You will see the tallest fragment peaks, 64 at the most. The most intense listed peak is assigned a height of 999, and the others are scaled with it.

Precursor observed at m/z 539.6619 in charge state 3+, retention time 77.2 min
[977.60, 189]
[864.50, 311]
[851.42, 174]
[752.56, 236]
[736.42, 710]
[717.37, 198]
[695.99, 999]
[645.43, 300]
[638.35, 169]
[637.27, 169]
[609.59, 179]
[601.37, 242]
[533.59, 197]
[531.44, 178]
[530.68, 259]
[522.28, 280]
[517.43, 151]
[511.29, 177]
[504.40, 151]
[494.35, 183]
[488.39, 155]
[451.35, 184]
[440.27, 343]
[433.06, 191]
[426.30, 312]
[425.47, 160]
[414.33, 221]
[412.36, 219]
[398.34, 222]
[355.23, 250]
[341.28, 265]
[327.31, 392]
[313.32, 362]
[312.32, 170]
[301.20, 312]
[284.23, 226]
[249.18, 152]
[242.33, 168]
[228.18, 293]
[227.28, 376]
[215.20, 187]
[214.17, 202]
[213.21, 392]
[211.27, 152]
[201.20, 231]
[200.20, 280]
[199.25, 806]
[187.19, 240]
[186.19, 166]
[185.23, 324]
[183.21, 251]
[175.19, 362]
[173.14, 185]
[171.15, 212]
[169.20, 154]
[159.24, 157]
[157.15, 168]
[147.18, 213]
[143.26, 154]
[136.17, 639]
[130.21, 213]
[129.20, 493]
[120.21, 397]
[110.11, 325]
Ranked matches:
1. LLTAQLLKPYLTSR 0.99
Elemental formula: C75H129N19O20
Monoisotopic mass: 1615.9661 Da
Share of listed intensity explained: 29%
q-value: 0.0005
Precursor neutral mass: 1615.964 Da
Order taken from the database: A4-L6, P9-S13
Labelled peaks: Imm-Y at 136.17, y1-H2O+ at 157.15, y1+ at 175.19, a2+ at 199.25, b2+ at 227.28, y11++ at 645.43, y12++ at 695.99, y6+ at 736.42, y13++ at 752.56, y7+ at 864.50, y8+ at 977.60

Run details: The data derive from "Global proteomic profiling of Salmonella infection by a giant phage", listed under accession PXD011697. In terms of species, the sample is from Salmonella phage SPN3US. Proteolysis was carried out with trypsin. Mass spectrometer used: Orbitrap Fusion Lumos. Fragment m/z values are accurate only to about 0.5.